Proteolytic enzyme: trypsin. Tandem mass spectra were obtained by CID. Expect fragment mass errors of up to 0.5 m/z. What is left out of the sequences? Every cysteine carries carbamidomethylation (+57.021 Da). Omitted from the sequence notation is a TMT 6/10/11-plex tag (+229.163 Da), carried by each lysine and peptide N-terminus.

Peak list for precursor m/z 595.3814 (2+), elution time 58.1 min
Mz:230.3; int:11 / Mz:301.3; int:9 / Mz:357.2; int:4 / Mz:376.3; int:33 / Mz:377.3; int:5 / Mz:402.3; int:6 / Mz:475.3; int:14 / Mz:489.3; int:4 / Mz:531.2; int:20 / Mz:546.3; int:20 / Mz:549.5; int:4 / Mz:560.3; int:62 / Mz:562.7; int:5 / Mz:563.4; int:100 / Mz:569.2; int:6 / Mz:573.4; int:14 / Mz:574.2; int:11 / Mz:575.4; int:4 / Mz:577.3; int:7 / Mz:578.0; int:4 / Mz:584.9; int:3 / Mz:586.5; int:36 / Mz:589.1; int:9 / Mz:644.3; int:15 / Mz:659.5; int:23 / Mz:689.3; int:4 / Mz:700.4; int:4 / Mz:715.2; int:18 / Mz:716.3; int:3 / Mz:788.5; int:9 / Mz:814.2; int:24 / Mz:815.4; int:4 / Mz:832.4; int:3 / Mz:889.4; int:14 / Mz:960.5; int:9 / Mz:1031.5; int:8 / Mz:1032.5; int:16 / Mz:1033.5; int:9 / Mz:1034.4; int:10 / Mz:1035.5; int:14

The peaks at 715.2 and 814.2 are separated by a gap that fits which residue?
The gap amounts to 99.0; the matching residue is valine (V) at residue mass 99.1.

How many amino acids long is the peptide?
Residues: 7.

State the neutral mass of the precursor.
That works out to 1188.748 Da: (m/z − 1.00728) × 2.

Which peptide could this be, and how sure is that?
ATELAVK
Assignment confidence: 99%

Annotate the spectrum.
  586.5 p-H2O^2
  376.3 y1
  814.2 b6
  659.5 y4
  531.2 b3
  546.3 y3
  715.2 b5
  644.3 b4
  475.3 y2
  889.4 y6
  301.3 b1
  788.5 y5
  402.3 b2
  377.3 y1 M+1
  815.4 b6 M+1
  716.3 b5 M+1

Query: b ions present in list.
b1, b2, b3, b4, b5 and b6.

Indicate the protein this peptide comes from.
NF-kappa-B-repressing factor (Nkrf, Q8BY02), residues 266 to 272.